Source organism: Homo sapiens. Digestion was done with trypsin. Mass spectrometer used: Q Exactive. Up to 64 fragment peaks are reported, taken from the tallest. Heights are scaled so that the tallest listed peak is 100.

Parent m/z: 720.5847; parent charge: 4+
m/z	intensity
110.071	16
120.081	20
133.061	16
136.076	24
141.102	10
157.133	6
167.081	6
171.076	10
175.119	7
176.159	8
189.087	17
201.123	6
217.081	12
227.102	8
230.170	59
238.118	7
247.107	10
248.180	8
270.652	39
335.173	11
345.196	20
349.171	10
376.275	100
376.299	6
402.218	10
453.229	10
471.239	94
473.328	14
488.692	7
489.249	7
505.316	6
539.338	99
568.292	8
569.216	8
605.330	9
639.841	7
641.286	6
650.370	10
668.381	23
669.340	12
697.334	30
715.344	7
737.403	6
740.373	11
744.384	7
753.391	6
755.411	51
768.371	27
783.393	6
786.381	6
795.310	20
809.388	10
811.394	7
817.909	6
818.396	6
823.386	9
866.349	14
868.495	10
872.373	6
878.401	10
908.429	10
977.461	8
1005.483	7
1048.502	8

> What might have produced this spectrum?
[TMT6plex]-DGS[Phospho]PEAPAS[Phospho]PEREEVALSEYK[TMT6plex], probability 0.99

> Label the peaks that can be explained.
376.275 = y1; 539.338 = y2; 471.239 = b3-H3PO4; 230.170 = intact tag; 755.411 = y4; 697.334 = b5-H3PO4; 768.371 = b6-H3PO4; 136.076 = Y immonium; 668.381 = y3; 345.196 = b1; 795.310 = b5; 189.087 = int SE-CO; 866.349 = b6; 217.081 = int SE; 868.495 = y5; 402.218 = b2; 650.370 = y3-H2O; 569.216 = b3; 568.292 = b4-H3PO4; 227.102 = int PE; 639.841 = y9-H2O++; 201.123 = int LS; 872.373 = b14-H3PO4++; 737.403 = y4-H2O; 641.286 = int PEREE

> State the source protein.
Microtubule-associated protein 2 (MAP2, P11137), residues 1345 to 1365.

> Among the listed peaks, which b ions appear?
b1, b2, b3, b5 and b6.

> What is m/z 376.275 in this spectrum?
m/z 376.275 represents y1, namely the last residue (K), charge 1+.

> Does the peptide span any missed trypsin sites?
1, on the C-terminal side of R12.